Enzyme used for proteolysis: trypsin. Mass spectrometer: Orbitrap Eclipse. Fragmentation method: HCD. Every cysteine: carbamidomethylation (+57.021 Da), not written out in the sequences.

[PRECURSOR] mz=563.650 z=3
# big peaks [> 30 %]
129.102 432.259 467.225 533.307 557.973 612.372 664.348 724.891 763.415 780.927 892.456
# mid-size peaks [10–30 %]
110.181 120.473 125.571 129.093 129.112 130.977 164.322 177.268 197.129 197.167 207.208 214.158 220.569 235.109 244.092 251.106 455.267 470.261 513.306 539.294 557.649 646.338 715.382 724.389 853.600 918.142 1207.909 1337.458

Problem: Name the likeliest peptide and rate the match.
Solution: KIQEIGKEVMTGLSR
Confidence: confident

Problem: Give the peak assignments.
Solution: 432.259 = y4; 533.307 = y5; 664.348 = y6; 763.415 = y7; 892.456 = y8; 539.294 = y10^2; 724.389 = y13^2; 780.927 = y14^2; 612.372 = b5; 513.306 = b9^2; 646.338 = y6-H2O; 715.382 = y13-H2O^2; 557.649 = parent-H2O^3; 557.973 = parent-NH3^3; 724.891 = y13^2+i

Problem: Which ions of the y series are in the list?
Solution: y4, y5, y6, y7, y8, y10, y13 and y14.

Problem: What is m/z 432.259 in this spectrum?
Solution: Peak at m/z 432.259, assigned y4: the last 4 residues (GLSR), charge 1+.